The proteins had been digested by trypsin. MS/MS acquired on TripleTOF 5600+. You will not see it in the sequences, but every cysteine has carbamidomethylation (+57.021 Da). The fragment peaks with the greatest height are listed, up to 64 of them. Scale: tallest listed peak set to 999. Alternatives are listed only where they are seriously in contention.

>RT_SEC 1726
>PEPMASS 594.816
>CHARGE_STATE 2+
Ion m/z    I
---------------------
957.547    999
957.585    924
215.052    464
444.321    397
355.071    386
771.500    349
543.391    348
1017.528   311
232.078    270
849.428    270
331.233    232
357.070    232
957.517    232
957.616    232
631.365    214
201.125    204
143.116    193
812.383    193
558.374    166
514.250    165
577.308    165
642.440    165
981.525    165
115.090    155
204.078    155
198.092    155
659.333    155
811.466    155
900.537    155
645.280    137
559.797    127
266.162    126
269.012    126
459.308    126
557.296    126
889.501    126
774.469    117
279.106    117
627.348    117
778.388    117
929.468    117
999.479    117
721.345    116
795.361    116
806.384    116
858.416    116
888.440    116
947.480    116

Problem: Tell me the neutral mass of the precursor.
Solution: Take the m/z, subtract 1.00728, multiply what remains by 2, and you get 1187.617 Da.

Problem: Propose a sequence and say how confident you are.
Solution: ACGEEVVIAIK
Probability correct: 99%

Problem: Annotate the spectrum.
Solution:
- 204.078: a2
- 232.078: b2
- 331.233: y3
- 444.321: y4
- 543.391: y5
- 771.500: y7
- 858.416: b8
- 900.537: y8
- 957.547: y9

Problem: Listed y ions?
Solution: y3, y4, y5, y7, y8 and y9.

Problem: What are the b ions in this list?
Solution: b2 and b8.